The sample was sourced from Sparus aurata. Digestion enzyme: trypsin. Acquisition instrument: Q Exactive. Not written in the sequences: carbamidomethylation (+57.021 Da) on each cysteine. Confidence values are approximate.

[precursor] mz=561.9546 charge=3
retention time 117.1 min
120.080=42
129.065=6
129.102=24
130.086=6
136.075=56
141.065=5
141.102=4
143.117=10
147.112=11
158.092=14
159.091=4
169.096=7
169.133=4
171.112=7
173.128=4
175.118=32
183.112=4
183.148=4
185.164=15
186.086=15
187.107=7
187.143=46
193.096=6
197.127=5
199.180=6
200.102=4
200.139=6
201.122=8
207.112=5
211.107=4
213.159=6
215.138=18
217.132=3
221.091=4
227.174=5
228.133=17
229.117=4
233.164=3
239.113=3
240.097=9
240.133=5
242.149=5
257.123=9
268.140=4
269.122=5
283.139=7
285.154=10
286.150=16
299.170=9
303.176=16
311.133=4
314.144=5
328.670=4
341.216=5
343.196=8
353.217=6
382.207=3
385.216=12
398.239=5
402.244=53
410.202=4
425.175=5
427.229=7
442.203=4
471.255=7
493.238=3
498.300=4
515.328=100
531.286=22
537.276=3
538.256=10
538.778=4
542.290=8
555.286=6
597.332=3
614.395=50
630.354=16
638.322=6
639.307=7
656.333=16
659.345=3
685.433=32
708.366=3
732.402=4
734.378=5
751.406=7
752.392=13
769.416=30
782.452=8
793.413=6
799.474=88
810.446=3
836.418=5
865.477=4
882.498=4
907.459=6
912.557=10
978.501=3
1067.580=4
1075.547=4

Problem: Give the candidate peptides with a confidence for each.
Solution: GAYGLFPANYVEVRQ
Confidence: 0.99

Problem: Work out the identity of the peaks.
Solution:
mz,ion
120.08,Imm-F
129.07,b2
136.08,Imm-Y
283.14,int(PAN)
286.15,y2-NH3
303.18,y2
385.22,y3-NH3
402.24,y3
531.29,y4
630.35,y5
659.35,y11-H2O++
793.41,y6
907.46,y7
978.50,y8
1075.55,y9

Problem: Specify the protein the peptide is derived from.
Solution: Cortactin (CTTN, A0A671XRS5), residues 514 to 528.

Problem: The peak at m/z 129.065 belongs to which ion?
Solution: Peak at m/z 129.065, assigned b2: the first 2 residues (GA), charge 1+.

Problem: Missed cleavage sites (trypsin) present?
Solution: Missed sites: 1, after R14.

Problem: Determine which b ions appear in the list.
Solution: b2.